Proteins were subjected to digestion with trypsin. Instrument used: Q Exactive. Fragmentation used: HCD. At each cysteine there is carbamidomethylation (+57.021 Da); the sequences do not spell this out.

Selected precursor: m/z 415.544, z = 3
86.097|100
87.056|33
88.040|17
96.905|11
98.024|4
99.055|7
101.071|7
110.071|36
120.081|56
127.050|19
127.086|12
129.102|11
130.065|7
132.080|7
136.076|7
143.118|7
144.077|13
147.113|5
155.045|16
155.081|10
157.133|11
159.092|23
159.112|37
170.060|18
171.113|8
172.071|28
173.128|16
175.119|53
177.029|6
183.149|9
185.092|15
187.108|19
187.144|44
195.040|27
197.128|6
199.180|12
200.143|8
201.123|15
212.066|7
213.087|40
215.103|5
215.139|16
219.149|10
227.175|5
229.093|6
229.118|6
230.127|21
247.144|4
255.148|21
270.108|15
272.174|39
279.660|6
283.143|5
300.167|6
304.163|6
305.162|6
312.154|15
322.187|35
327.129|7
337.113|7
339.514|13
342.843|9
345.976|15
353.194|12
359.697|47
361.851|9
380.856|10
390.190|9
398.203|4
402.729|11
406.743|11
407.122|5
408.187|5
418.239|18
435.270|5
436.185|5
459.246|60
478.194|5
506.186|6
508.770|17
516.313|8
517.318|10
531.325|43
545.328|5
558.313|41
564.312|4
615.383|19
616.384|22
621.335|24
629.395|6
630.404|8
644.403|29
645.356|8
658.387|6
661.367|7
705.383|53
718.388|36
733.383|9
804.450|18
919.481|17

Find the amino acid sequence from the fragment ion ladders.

Precursor neutral mass is 1243.610 Da (m/z 415.544, charge state 3+).

y fragments, read from the C-terminus, starting with one water and one proton (19.018):
y1 175.119: +156.101 = R
y2 322.187: +147.068 = F
y3 459.246: +137.059 = H
y4 558.313: +99.067 = V
y5 705.383: +147.070 = F
y6 804.450: +99.067 = V
y7 919.481: +115.031 = D
Delta (MH+ - last y): 325.14 = residues not identified by this step

b ladder from the N-terminus, baseline proton = 1.007:
b2 172.071: +171.064 = tentatively G + N, order unknown
b3 229.093: +57.022 = G

Joining the ladders at b 229.093 and y 919.481: 97.05 = P

From these steps alone: [gap 171.064]GPDVFVHFR.

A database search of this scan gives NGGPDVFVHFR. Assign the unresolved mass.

NG weighs 171.064, for the gap of 171.064.
Its calculated mass is 1243.610 Da, and the precursor gives 1243.610.

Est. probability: 0.99
Matched peaks:
175.119,y1
322.187,y2
459.246,y3
230.127,y3 2+
558.313,y4
279.660,y4 2+
705.383,y5
353.194,y5 2+
804.450,y6
402.729,y6 2+
919.481,y7
508.770,y8 2+
339.514,y8 3+
172.071,b2
229.093,b3
305.162,y2-NH3
155.045,b2-NH3
212.066,b3-NH3
87.056,a1
144.077,a2
270.108,int GPD
312.154,int PDV
327.129,int GGPD
88.040,Imm-D
110.071,Imm-H
120.081,Imm-F